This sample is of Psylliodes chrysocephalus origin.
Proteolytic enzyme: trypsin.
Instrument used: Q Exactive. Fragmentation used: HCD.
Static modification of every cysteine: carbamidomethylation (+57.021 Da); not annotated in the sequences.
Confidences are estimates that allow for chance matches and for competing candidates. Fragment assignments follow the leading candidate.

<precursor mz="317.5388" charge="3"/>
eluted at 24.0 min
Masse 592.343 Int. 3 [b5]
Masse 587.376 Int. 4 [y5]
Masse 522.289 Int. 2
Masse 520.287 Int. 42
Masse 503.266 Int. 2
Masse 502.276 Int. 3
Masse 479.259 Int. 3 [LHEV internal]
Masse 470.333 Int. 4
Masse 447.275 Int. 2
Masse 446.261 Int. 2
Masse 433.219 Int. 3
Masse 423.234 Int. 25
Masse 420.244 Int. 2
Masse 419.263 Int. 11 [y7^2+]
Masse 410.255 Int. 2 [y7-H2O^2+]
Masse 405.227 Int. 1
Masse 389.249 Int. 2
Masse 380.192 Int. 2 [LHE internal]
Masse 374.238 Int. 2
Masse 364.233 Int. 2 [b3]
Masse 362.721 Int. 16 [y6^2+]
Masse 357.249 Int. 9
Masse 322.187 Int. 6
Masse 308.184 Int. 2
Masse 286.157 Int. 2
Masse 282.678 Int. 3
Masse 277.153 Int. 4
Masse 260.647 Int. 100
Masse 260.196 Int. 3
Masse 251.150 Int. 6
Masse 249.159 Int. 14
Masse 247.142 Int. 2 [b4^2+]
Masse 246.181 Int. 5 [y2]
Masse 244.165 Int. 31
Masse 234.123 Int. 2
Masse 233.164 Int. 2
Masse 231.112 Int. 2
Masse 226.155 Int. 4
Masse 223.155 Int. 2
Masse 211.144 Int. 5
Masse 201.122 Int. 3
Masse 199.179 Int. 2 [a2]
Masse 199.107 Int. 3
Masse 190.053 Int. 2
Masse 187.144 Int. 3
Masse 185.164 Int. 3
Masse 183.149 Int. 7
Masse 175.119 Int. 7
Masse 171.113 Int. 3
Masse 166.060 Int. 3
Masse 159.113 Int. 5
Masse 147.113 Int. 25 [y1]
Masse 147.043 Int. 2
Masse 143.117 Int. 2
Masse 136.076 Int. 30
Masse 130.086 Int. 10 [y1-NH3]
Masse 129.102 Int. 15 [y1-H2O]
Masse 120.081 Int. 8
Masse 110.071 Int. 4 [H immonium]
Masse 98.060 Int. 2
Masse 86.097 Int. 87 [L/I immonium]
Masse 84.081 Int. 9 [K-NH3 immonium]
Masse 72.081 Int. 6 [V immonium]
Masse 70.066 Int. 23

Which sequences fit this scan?
LLHEVLVK, probability 99%

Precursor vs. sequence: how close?
Taking 317.5393 as the calculated m/z, the error equals -1.6 ppm.

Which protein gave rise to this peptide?
Eukaryotic translation initiation factor 3 subunit M (PSYICH_LOCUS14216, A0A9P0DCH6), residues 169 to 176.